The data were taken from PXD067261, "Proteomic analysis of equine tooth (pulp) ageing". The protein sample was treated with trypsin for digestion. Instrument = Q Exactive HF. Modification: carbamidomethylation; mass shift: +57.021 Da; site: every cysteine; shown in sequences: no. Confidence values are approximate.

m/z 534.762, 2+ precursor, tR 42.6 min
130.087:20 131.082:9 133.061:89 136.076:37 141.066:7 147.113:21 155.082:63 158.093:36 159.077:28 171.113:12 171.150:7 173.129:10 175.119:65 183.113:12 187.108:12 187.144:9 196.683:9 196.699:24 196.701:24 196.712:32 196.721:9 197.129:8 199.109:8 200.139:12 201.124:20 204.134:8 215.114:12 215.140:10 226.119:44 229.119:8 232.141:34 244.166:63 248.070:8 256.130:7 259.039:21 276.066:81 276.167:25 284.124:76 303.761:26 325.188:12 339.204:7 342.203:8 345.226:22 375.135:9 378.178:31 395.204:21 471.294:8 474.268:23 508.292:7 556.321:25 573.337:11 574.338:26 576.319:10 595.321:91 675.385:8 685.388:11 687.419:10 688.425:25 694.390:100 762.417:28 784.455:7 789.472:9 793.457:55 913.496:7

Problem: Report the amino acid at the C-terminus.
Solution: It is arginine (R).

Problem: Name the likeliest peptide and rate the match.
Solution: DCVVSIYGR
Confidence in the match: high, 99%

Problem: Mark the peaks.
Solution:
| m/z | ion |
|---|---|
| 694.390 | y6 |
| 595.321 | y5 |
| 276.066 | b2 |
| 175.119 | y1 |
| 793.457 | y7 |
| 136.076 | immonium Y |
| 158.093 | y1-NH3 |
| 232.141 | y2 |
| 378.178 | y3-NH3 |
| 395.204 | y3 |
| 215.114 | y2-NH3 |
| 375.135 | b3 |
| 248.070 | a2 |
| 508.292 | y4 |

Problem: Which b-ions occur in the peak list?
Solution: b2 and b3.

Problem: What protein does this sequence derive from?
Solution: Protein 4.2 (EPB42, F6ZDW1), residues 632 to 640.

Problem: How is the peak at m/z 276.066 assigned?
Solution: That peak, m/z 276.066, is b2: the first 2 residues (DC), charge 1+.

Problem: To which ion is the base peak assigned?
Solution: m/z: 694.390 | Ion: y6 | Description: the last 6 residues (VSIYGR), charge 1+